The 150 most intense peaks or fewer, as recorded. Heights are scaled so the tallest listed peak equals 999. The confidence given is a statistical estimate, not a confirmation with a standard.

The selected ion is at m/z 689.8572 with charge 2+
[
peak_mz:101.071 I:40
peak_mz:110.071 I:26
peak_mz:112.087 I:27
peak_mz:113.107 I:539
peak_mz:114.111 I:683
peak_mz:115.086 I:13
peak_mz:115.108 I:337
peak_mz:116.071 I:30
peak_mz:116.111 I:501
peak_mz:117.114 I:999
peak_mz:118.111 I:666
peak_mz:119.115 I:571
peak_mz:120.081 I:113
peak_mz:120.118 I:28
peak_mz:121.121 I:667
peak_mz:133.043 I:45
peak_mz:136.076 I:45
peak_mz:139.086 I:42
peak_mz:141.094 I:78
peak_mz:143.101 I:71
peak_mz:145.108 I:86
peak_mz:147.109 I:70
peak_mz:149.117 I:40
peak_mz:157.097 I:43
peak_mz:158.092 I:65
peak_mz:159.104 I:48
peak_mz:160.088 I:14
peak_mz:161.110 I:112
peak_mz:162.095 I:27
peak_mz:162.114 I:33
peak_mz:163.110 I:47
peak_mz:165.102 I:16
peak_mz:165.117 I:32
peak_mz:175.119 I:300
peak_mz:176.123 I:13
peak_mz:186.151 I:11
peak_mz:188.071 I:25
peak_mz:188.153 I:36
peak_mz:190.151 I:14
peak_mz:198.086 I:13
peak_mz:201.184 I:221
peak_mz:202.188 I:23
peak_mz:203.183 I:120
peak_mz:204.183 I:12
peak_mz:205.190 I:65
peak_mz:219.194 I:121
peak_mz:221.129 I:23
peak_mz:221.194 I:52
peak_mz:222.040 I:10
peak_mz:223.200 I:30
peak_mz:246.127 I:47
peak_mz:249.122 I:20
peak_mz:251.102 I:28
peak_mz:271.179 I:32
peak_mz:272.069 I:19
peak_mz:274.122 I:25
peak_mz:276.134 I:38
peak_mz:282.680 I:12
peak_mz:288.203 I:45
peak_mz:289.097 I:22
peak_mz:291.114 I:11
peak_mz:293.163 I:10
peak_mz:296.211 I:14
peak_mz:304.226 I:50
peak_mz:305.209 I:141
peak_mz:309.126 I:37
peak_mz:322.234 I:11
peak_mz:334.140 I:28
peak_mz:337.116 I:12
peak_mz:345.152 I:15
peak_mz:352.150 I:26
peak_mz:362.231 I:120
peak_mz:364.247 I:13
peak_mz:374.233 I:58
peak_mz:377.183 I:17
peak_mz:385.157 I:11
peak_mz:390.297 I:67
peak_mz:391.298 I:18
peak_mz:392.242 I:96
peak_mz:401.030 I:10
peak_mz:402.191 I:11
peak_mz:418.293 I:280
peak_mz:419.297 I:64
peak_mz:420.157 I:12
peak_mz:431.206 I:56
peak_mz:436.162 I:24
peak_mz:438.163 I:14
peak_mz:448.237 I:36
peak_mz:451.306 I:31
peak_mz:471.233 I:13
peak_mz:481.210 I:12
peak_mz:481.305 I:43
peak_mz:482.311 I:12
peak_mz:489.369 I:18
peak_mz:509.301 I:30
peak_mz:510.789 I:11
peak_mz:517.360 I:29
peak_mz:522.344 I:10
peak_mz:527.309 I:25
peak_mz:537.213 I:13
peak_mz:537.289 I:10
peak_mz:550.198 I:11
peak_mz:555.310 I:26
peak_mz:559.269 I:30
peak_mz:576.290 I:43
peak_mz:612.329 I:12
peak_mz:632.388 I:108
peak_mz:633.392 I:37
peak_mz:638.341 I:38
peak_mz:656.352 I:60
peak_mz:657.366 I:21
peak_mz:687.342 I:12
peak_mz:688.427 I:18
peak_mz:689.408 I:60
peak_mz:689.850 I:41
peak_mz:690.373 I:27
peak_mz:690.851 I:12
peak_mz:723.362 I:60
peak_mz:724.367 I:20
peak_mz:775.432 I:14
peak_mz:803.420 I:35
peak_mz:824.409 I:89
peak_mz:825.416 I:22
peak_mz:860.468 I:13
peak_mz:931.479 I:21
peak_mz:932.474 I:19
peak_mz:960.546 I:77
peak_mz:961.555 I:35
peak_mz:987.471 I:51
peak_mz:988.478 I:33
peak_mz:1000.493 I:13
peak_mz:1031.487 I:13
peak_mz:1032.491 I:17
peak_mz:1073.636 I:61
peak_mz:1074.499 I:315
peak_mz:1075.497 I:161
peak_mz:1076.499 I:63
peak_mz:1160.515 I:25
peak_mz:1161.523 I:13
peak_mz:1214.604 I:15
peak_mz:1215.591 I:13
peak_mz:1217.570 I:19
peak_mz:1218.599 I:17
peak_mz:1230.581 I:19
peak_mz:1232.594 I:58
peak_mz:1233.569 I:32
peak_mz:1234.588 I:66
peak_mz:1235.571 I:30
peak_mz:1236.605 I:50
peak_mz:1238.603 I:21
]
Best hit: [+304.2054]-SYTFQC[+57.0215]LR (prob. 99%)
PTMs: an iTRAQ 8-plex tag on the N-terminus and carbamidomethylation on C6; Molecular formula: C54[13C]7H95N16[15N]O17S; Calculated monoisotopic mass: 1377.7018 Da; Precursor error: -1.4 ppm; Explained intensity: 63%; Bond coverage: 7 of 7; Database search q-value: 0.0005; Species: Phaeodactylum tricornutum; Observed mass: 1377.700 Da; Order taken from the database: none
Peak assignments:
immonium Q: 101.071
immonium R-NH3: 112.087
reporter ion: 113.107
reporter ion: 114.111
reporter ion: 115.108
reporter ion: 116.111
reporter ion: 117.114
reporter ion: 118.111
reporter ion: 119.115
reporter ion: 120.118
reporter ion: 121.121
immonium C(cam): 133.043
immonium Y: 136.076
y1-NH3+: 158.092
y1+: 175.119
y1+ 13C: 176.123
y2-NH3+: 271.179
y2+: 288.203
a1+: 364.247
internal TFQ: 377.183
b1+: 392.242
y3-NH3+: 431.206
internal FQC[+57.0215]: 436.162
y3+: 448.237
a2+: 527.309
internal TFQC[+57.0215]: 537.213
b2-H2O+: 537.289
b2+: 555.310
y4-NH3+: 559.269
y4+: 576.290
b3-H2O+: 638.341
b3+: 656.352
y5+: 723.362
y5+ 13C: 724.367
a4+: 775.432
b4+: 803.420
y6+: 824.409
y6+ 13C: 825.416
b5+: 931.479
b5+ 13C: 932.474
y7+: 987.471
y7+ 13C: 988.478
b6-NH3+: 1074.499
b6-NH3+ 13C: 1075.497
b6-NH3+ 13C2: 1076.499

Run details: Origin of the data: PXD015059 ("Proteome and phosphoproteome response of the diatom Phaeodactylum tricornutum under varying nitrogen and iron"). Sampled organism(s): Phaeodactylum tricornutum. The sample: material: cells. Protein digestion was performed with trypsin. Spectra were acquired on LTQ Orbitrap Velos.